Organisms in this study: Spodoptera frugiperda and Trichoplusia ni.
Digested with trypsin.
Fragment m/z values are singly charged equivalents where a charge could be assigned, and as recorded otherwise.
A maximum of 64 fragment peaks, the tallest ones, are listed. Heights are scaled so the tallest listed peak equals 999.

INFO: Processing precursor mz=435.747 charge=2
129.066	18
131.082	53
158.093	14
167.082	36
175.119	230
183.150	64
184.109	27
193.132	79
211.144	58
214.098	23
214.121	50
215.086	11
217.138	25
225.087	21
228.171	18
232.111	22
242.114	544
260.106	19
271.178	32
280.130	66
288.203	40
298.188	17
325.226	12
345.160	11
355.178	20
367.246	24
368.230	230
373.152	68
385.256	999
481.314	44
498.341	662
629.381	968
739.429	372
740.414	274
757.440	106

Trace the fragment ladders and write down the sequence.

Taking the precursor at m/z 435.747 with its charge of 2+, we get a neutral mass of 869.479 Da.

Start at 19.018 (water plus a proton) and follow the y series from the C-terminus:
y1 175.119: +156.101 = R
y2 288.203: +113.084 = L/I
y3 385.256: +97.053 = P
y4 498.341: +113.085 = L/I
y5 629.381: +131.040 = M
y6 757.440: +128.059 = Q
Gap between the last y ion and the whole peptide (MH+): 113.05 = A with the terminal +42.01

Reading the b ions from the N-terminus, with a proton (1.007) as the start:
b ion 242.114: +241.107 = a gap, not read here
b ion 373.152: +131.038 = M

The match is the peptide [+42.0106]-AQMLPIR. Its calculated mass is 869.479 Da. These steps cannot tell L from I.

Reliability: strong
Assigned peaks: 158.093 (y1-17), 175.119 (y1), 183.150 (int(LP-28)), 211.144 (int(LP)), 214.121 (a2), 225.087 (b2-17), 232.111 (int(QM-28)), 242.114 (b2), 260.106 (int(QM)), 271.178 (y2-17), 288.203 (y2), 345.160 (a3), 367.246 (y3-18), 368.230 (y3-17), 373.152 (b3), 385.256 (y3), 481.314 (y4-17), 498.341 (y4), 629.381 (y5), 740.414 (y6-17), 757.440 (y6)